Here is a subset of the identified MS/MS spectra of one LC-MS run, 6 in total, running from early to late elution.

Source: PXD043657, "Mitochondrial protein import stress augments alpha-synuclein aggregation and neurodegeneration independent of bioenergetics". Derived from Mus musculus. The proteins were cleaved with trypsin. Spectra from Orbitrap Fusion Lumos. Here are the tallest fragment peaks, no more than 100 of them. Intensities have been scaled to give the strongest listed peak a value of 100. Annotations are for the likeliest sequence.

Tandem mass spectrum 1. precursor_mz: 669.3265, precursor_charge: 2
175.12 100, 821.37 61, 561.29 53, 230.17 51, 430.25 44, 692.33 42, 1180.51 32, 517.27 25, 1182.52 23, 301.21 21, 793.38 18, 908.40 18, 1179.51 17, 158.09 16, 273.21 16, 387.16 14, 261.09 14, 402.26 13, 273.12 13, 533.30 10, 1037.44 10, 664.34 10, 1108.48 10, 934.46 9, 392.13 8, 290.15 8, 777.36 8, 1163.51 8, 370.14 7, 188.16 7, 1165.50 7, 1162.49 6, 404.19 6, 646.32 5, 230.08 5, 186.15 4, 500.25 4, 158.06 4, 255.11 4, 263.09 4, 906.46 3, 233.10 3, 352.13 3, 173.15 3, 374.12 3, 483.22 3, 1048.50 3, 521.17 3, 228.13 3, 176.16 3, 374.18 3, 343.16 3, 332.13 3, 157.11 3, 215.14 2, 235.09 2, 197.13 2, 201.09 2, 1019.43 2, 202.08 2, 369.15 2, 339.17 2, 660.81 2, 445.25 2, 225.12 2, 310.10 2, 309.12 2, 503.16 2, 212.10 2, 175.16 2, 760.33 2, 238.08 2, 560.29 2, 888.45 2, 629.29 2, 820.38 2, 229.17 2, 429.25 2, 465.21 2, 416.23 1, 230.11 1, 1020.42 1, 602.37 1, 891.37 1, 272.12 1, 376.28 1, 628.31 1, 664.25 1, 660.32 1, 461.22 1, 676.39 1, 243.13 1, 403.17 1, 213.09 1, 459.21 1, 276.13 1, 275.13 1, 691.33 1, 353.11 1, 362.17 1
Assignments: 157.11 y1-H2O, 158.09 y1-NH3, 175.12 y1, 202.08 int. ND-CO, 215.14 int. EL-CO, 225.12 int. EL-H2O, 228.13 int. LN, 230.08 int. ND, 230.17 intact tag, 233.10 int. EM-CO, 235.09 int. MM-CO, 243.13 int. EL, 261.09 int. EM, 263.09 int. MM, 273.12 y2-NH3, 273.21 a1, 290.15 y2, 301.21 b1, 343.16 int. LND, 374.12 int. EMM-H2O, 374.18 int. MEL, 387.16 y3-NH3, 392.13 int. EMM, 402.26 a2, 404.19 y3, 430.25 b2, 500.25 y4-NH3, 517.27 y4, 521.17 int. EMME, 533.30 a3, 561.29 b3, 628.31 y5-H2O, 629.29 y5-NH3, 646.32 y5, 660.32 prec-H2O++, 660.81 prec-NH3++, 664.34 a4, 692.33 b4, 760.33 y6-NH3, 777.36 y6, 793.38 a5, 821.37 b5, 891.37 y7-NH3, 906.46 a6, 908.40 y7, 934.46 b6, 1019.43 y8-H2O, 1020.42 y8-NH3, 1037.44 y8, 1048.50 b7
Hits:
* [TMT6plex]-AEMMELNDR [0.99]
Error: +5.0 ppm

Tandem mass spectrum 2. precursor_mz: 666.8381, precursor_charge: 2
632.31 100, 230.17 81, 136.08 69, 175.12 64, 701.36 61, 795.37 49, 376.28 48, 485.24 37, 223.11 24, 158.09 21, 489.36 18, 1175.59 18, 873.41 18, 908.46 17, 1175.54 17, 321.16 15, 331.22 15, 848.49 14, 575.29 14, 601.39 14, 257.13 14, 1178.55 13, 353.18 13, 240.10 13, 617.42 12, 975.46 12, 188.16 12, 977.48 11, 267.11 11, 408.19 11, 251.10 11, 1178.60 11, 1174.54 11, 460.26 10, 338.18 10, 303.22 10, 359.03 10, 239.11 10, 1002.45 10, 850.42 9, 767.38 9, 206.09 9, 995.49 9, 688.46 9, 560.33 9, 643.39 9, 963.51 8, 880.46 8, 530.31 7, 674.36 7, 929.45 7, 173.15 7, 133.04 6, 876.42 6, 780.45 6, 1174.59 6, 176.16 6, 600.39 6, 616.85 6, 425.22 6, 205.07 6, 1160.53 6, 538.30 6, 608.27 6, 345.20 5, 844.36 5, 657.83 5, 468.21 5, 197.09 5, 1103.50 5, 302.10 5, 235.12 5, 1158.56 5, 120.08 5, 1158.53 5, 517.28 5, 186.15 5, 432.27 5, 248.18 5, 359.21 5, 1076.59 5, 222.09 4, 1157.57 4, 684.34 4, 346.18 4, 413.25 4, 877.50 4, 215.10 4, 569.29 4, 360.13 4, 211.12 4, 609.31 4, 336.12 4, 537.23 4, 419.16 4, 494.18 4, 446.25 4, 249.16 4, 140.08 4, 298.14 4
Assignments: 136.08 immonium Y, 158.09 y1-NH3, 175.12 y1, 223.11 int. SY-CO, 230.17 intact tag, 251.10 int. SY, 302.10 int. EGD, 303.22 a1, 321.16 y2-NH3, 331.22 b1, 336.12 int. GDY, 338.18 y2, 408.19 y3-NH3, 425.22 y3, 432.27 a2, 460.26 b2, 517.28 b3, 538.30 y4, 632.31 b4, 657.83 prec-H2O++, 684.34 y5-NH3, 701.36 y5, 767.38 a5, 795.37 b5, 873.41 y7, 880.46 a6, 908.46 b6, 977.48 b7-H2O, 995.49 b7, 1002.45 y8, 1158.56 b8
Hits:
* [TMT6plex]-TEGDYLSYR [0.99]
Error: +4.2 ppm
Probable co-eluting peptide: [TMT6plex]-DETVSDC[Carbamidomethyl]SPHIANIGR, 3+, precursor 667.33. Ions: 530.31 y5, 575.29 b3, 643.39 y6, 674.36 b4, 780.45 y7, 876.42 b6, 877.50 y8

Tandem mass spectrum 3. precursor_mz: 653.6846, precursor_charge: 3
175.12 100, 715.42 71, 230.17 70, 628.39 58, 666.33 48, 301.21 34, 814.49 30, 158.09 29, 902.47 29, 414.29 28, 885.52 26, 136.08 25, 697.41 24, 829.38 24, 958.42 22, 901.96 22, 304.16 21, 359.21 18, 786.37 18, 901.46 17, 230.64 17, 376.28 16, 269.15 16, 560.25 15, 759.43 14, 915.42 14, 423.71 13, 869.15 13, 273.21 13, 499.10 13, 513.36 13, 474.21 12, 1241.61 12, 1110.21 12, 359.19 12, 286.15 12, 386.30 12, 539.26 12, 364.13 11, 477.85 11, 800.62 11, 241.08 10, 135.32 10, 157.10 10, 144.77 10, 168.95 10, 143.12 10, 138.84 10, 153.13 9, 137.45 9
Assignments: 158.09 y1-NH3, 175.12 y1, 230.17 intact tag, 230.64 y3++, 273.21 a1, 286.15 y2-H2O, 301.21 b1, 304.16 y2, 359.19 y5++, 386.30 a2, 414.29 b2, 423.71 y6++, 513.36 b3, 628.39 b4, 666.33 y11++, 697.41 b5-H2O, 715.42 b5, 814.49 b6, 829.38 y6-NH3, 885.52 b7, 958.42 y7-NH3
Hits:
* [TMT6plex]-AIVDSVAVEEQERER [0.99]
Error: +2.4 ppm

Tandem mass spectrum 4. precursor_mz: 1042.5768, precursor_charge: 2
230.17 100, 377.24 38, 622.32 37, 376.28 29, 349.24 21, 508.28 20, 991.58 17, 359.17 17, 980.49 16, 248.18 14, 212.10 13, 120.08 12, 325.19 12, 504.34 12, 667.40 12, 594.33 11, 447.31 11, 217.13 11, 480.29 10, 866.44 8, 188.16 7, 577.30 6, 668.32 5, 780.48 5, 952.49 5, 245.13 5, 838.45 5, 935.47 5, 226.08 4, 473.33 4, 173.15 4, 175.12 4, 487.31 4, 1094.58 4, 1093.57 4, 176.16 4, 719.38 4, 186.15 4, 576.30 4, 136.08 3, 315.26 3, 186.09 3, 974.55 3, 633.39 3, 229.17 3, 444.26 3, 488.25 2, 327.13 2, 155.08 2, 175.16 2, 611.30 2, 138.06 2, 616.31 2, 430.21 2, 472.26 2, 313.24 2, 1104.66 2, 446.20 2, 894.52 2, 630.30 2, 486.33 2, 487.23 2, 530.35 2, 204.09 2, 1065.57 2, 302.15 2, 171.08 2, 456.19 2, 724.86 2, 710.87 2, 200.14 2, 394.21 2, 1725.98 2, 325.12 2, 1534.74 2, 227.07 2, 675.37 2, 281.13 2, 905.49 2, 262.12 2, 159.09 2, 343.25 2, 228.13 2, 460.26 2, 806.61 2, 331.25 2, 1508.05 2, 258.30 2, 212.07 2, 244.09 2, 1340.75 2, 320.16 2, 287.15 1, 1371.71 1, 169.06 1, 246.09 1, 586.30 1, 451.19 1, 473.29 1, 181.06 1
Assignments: 120.08 immonium F, 136.08 immonium Y, 200.14 int. NL-CO, 212.10 int. NP, 217.13 int. PF-CO, 228.13 int. NL, 230.17 intact tag, 245.13 int. PF, 246.09 int. MN, 262.12 int. FN, 325.19 int. NLP, 349.24 a1, 359.17 int. NPF, 376.28 y1, 377.24 b1, 472.26 int. PFNL, 480.29 a2, 486.33 y2-H2O, 487.31 y2-NH3, 488.25 int. PNLY, 504.34 y2, 508.28 b2, 594.33 a3, 616.31 int. PNLYQ, 622.32 b3, 667.40 y3, 719.38 b4, 780.48 y4, 838.45 a5, 866.44 b5, 894.52 y5, 952.49 a6, 974.55 y6-NH3, 980.49 b6, 991.58 y6, 1065.57 a7, 1093.57 b7, 1094.58 b7 isotope, 1104.66 y7
Hits:
* [TMT6plex]-FMNPFNLPNLYQK[TMT6plex] [0.99]
Error: +2.9 ppm

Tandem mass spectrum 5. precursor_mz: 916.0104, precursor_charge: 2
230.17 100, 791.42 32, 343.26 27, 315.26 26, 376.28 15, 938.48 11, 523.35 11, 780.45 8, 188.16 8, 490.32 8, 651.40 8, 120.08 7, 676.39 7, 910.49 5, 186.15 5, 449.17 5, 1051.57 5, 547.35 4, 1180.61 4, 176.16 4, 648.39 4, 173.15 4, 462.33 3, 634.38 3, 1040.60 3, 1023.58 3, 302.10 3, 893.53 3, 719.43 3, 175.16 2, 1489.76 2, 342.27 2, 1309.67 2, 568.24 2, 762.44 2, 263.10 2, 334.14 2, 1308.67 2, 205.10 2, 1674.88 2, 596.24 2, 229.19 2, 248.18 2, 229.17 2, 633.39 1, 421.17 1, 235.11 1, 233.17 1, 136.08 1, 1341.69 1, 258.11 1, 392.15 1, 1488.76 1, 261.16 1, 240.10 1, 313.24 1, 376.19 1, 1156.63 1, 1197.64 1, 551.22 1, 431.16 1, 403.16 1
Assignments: 120.08 immonium F, 205.10 int. FG, 230.17 intact tag, 233.17 int. FI-CO, 235.11 int. DF-CO, 240.10 int. EQ-H2O, 258.11 int. EQ, 261.16 int. FI, 263.10 int. DF, 302.10 int. GED, 315.26 a1, 334.14 int. FGE, 343.26 b1, 376.19 int. DFI, 376.28 y1, 392.15 int. EDF, 449.17 int. FGED, 462.33 a2, 490.32 b2, 523.35 y2, 547.35 b3, 633.39 y3-H2O, 634.38 y3-NH3, 648.39 a4, 651.40 y3, 676.39 b4, 762.44 y4-H2O, 780.45 y4, 791.42 b5, 893.53 y5, 910.49 a6, 938.48 b6, 1023.58 y6-NH3, 1040.60 y6, 1051.57 b7, 1180.61 b8, 1308.67 b9, 1309.67 b9 isotope, 1341.69 y9, 1488.76 y10
Hits:
* [TMT6plex]-IFGEDFIEQFK[TMT6plex] [0.99]
Error: +5.1 ppm

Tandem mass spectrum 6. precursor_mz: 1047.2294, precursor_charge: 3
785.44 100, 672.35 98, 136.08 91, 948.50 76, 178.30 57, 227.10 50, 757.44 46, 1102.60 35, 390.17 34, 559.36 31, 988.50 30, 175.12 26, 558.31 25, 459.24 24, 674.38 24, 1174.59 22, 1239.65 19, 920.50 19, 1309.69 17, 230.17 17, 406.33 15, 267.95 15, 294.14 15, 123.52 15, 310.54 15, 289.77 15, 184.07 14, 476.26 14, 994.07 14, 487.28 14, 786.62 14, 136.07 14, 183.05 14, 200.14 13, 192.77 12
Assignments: 136.08 immonium Y, 175.12 y1, 227.10 int. PE, 230.17 intact tag, 390.17 int. YPE, 459.24 b2, 558.31 b3, 559.36 y5, 672.35 b4, 674.38 y6, 757.44 a5, 785.44 b5, 920.50 a6, 948.50 b6, 988.50 y9, 1174.59 b8, 1309.69 y12
Hits:
* [TMT6plex]-NDVNIYPEYILPGIAHLAQDDATIVR [0.90]
Error: +3.5 ppm